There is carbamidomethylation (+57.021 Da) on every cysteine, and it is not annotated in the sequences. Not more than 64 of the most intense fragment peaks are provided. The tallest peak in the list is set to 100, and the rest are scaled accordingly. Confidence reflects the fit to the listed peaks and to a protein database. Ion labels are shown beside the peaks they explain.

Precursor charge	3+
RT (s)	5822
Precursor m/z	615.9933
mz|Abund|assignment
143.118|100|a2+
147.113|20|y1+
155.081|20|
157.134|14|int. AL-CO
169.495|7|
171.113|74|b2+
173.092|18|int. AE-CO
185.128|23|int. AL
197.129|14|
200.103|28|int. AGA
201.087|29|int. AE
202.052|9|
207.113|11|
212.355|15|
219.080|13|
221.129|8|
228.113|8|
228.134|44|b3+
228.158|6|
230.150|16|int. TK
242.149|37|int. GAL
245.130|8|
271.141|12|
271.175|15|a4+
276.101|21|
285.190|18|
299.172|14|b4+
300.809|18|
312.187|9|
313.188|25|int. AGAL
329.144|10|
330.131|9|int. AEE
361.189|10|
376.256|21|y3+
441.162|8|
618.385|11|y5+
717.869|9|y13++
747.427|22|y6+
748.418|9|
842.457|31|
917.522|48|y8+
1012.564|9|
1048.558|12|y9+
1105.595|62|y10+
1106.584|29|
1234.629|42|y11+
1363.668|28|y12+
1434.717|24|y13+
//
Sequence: VAGALAEEGMGLEEITKK (confidence 0.99)
PTMs: none
Calculated monoisotopic mass: 1844.9554 Da
Precursor mass error: +1.5 ppm
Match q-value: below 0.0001
Source protein: Triokinase/FMN cyclase (Tkfc, Q4KLZ6)
Position in protein: 163-180
Observed mass: 1844.958 Da

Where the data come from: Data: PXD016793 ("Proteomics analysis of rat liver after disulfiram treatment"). The material is from Rattus norvegicus. Experimental condition: strain: Sprague-Dawley; material: liver; treatment: none (standard diet alone); dose: 0 mg/kg body weight; medium: standard diet; time: 12 weeks. Protein cleavage by trypsin. MS instrument: Q Exactive | fragmentation: HCD.